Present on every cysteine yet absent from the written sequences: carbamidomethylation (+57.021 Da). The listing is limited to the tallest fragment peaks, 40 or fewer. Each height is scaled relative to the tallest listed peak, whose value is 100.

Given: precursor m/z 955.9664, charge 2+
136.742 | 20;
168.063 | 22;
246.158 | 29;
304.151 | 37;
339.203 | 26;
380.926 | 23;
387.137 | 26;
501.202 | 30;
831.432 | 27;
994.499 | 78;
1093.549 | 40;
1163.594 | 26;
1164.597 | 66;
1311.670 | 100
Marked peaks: y2 +AR = 246.158; y7 = 831.432; y8 +Y = 994.499; y9 +V = 1093.549; y10 +A = 1164.597; y11 +F = 1311.670; b5 = 501.202
Peptide call: VDGNDVFAVYNATK(+42.01)EAR (prob. 90%)
Modifications: acetylation on K14; Matched intensity: 67%; Cleavages seen: 7 of 16; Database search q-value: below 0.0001; Taxon: Homo sapiens; Order taken from the database: V1-D5, N11-E15, A16-R17

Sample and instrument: The sample material stems from Homo sapiens. Conditions of this sample: strain: SGBS; material: differentiating adipocytes (cells); treatment: adipogenic differentiation; extract: acetyl-lysine immunoaffinity enriched peptides. The protease here was trypsin. The mass spectrometer used for acquisition was Q Exactive HF.